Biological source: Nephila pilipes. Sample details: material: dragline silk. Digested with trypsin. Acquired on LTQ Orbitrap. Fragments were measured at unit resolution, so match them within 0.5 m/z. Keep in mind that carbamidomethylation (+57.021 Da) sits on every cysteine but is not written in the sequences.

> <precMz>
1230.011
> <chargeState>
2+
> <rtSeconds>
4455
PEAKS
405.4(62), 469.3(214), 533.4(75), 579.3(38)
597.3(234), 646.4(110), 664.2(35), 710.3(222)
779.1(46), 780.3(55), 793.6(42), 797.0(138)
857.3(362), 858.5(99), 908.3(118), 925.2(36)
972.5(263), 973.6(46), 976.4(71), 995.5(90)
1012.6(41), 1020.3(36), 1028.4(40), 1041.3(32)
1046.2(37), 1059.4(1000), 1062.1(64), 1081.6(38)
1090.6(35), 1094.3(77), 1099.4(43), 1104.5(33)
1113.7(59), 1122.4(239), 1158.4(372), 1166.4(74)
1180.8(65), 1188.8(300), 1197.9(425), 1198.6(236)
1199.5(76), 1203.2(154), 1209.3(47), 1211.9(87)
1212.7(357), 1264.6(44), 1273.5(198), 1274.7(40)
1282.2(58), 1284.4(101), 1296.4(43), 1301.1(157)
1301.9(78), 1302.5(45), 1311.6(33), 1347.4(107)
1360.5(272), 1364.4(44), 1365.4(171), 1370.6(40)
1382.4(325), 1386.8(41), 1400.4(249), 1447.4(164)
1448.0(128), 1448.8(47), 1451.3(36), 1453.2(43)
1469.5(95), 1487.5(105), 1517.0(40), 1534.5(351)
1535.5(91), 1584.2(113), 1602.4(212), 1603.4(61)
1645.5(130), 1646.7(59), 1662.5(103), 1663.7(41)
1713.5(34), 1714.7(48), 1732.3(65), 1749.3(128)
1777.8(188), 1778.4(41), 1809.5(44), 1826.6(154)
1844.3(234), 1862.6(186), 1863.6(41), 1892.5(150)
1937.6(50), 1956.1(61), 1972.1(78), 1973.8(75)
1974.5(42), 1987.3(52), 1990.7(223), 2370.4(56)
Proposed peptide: TNGFM[+15.9949]DDQSSSDVSDFLQFM[+15.9949]R
Confidence: 99%
Theoretical neutral mass: 2458.0053 Da | Species: Nephila pilipes | Precursor neutral mass: 2458.007 Da
Annotated peaks:
| m/z | ion |
|---|---|
| 469.3 | y3 |
| 597.3 | y4 |
| 710.3 | y5 |
| 857.3 | y6 |
| 972.5 | y7 |
| 1059.4 | y8 |
| 1158.4 | y9 |
| 1273.5 | y10 |
| 1360.5 | y11 |
| 1447.4 | y12 |
| 1534.5 | y13 |
| 1662.5 | y14 |
| 1777.8 | y15 |
| 1892.5 | y16 |
| 1020.3 | y17++ |
| 1122.4 | y19++ |
| 797.0 | b7 |
| 925.2 | b8 |
| 1099.4 | b10 |
| 1400.4 | b13 |
| 1487.5 | b14 |
| 1602.4 | b15 |
| 1749.3 | b16 |
| 1862.6 | b17 |
| 1990.7 | b18 |
| 579.3 | y4-H2O |
| 1041.3 | y8-H2O |
| 664.2 | b6-H2O |
| 779.1 | b7-H2O |
| 780.3 | b7-NH3 |
| 908.3 | b8-NH3 |
| 1284.4 | b12-NH3 |
| 1382.4 | b13-H2O |
| 1469.5 | b14-H2O |
| 1973.8 | b18-NH3 |
| 858.5 | y6 isotope |
| 973.6 | y7 isotope |
| 1274.7 | y10 isotope |
| 1535.5 | y13 isotope |
| 1603.4 | b15 isotope |
| 1663.7 | y14 isotope |
| 1863.6 | b17 isotope |